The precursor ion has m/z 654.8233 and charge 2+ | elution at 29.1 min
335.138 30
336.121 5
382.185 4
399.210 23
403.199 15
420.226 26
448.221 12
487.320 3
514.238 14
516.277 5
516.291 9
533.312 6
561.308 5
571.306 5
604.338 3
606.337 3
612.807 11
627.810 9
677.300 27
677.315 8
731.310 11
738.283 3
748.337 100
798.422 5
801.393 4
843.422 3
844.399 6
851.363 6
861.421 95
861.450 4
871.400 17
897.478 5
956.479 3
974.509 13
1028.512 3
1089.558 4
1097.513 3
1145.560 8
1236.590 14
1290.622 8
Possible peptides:
#1 YGNIIAYDHSR - 99%
Chemical formula: C58H85N17O18
Calculated monoisotopic mass: 1307.6258 Da
Bonds covered: 7 of 10
Residues whose order the peaks leave open: G2-N3, H9-R11
Ion assignments:
335.138	b3
382.185	y3-NH3
399.210	y3
420.226	a4
448.221	b4
514.238	y4
533.312	a5
561.308	b5
677.300	y5
731.310	y6-NH3
748.337	y6
843.422	y7-H2O
844.399	y7-NH3
861.421	y7
974.509	y8
1145.560	y10

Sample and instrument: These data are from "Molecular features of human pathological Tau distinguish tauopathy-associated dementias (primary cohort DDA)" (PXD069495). The sample comes from Homo sapiens. Protease used: trypsin. Spectra were acquired on timsTOF Pro.